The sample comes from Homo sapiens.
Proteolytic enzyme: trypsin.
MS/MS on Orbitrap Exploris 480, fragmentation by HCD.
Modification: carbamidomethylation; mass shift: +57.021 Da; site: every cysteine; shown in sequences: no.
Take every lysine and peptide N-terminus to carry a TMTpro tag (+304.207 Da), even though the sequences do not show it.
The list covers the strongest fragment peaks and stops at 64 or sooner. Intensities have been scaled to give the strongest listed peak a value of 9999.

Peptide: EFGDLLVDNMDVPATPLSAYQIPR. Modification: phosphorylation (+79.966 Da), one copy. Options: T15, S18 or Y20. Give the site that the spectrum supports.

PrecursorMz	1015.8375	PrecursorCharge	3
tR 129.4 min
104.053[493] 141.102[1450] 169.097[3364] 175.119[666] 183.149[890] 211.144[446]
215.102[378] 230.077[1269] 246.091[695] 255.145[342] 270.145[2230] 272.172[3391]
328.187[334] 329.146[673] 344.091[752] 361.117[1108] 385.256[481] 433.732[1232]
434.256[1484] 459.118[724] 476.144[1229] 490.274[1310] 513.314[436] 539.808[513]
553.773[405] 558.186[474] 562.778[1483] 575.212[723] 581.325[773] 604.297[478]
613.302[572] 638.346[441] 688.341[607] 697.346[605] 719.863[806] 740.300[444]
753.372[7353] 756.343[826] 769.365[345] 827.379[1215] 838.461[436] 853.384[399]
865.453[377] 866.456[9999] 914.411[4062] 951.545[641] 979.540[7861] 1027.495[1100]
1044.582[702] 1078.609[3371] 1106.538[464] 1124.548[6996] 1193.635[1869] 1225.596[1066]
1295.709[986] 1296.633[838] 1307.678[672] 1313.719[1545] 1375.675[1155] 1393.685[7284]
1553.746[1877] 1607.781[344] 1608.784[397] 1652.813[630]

Take y5 at 756.343 and y6 at 827.379: this evidence fits Y20 and not S18. The assignment to Y20 agrees with y9++ at 562.778, y7 at 914.411 and y9 at 1124.548, while the assignment to T15 does not. Modification site Y20, peptide EFGDLLVDNMDVPATPLSAY[Phospho]QIPR.

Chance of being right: 99%
Fragment matches: Imm-M (104.053); internal-PA-CO (141.102); internal-PA (169.097); y1 (175.119); internal-PL-CO (183.149); internal-PL (211.144); internal-VD (215.102); internal-DN (230.077); internal-NM (246.091); y2-NH3 (255.145); internal-PAT (270.145); y2 (272.172); internal-LVD (328.187); internal-VDN (329.146); internal-DNM (361.117); y3 (385.256); b1 (434.256); internal-DNMD (476.144); y4 (513.314); y9-H2O++ (553.773); y9++ (562.778); b2 (581.325); y10-H2O++ (604.297); y10++ (613.302); b3 (638.346); y12-H2O++ (688.341); y12++ (697.346); internal-PLSAY[Phospho]Q (740.300); b4 (753.372); y5 (756.343); y6 (827.379); a5 (838.461); b5 (866.456); y7 (914.411); a6 (951.545); b6 (979.540); y8 (1027.495); b7 (1078.609); y9-H2O (1106.538); y9 (1124.548); b8 (1193.635); y10 (1225.596); y11 (1296.633); b9 (1307.678); y12-H2O (1375.675); y12 (1393.685); b11 (1553.746); y14 (1607.781); y14 iso1 (1608.784); b12 (1652.813)